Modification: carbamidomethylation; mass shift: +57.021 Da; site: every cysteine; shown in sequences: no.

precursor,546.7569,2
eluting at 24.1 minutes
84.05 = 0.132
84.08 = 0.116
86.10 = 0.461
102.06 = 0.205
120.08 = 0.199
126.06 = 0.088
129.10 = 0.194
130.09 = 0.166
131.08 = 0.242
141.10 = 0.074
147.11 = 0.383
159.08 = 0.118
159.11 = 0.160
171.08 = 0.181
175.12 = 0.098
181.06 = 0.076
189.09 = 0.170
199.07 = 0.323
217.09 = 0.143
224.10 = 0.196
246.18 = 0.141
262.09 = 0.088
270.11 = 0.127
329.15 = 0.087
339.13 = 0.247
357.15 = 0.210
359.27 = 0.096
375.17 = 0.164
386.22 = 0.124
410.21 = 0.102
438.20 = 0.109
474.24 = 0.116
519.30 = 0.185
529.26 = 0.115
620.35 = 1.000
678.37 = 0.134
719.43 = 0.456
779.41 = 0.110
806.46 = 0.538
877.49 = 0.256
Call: none found
Observed mass: 1091.499 Da

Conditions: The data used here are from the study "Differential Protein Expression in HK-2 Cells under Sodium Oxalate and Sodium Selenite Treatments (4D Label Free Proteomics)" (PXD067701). Material from Homo sapiens was analysed. Urea lysis, FASP trypsin digestion; nanoLC (EASY nLC 1200, 30 cm C18, 150 min gradient) on Q Exactive HF-X, data-dependent acquisition, HCD top 60. Recorded for this sample: strain: HK-2; material: cells; treatment: sodium oxalate. Protease for the digest: trypsin. Fragmentation = HCD.